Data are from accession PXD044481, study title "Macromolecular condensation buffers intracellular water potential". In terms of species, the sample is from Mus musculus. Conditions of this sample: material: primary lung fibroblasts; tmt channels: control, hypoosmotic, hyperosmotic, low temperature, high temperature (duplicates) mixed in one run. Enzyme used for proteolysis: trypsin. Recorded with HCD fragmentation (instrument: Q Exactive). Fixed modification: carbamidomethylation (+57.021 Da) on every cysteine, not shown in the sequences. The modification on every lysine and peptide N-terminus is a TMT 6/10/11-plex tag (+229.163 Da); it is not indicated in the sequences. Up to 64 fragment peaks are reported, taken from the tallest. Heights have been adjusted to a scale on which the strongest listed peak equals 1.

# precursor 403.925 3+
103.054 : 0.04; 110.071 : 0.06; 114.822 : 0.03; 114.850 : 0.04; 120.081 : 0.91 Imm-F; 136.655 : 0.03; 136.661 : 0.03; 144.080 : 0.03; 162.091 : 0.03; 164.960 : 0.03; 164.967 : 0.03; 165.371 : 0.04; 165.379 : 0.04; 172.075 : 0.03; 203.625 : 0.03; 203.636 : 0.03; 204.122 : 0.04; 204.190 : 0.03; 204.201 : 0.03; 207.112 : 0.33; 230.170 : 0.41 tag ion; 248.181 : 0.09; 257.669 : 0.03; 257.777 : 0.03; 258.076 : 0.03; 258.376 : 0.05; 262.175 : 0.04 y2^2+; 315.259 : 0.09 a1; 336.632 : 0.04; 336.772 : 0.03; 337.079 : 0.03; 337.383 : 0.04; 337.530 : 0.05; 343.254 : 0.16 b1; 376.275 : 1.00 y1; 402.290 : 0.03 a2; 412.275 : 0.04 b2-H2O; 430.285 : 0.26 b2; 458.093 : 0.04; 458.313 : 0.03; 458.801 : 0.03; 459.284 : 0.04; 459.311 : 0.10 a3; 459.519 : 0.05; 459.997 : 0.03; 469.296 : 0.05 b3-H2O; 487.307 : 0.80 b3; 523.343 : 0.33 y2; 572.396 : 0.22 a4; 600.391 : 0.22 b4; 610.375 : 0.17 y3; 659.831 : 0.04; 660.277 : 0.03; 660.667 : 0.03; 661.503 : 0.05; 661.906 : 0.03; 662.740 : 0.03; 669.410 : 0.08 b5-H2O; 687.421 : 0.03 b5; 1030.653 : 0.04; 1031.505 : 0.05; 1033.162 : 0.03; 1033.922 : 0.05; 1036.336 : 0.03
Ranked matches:
1. LSGLSFK: confident, 99%
Mods: only the fixed ones; Calculated mass: 1208.7535 Da; Explained intensity: 71%; From protein: MARCKS-related protein (Marcksl1, P28667); Protein positions: 100-106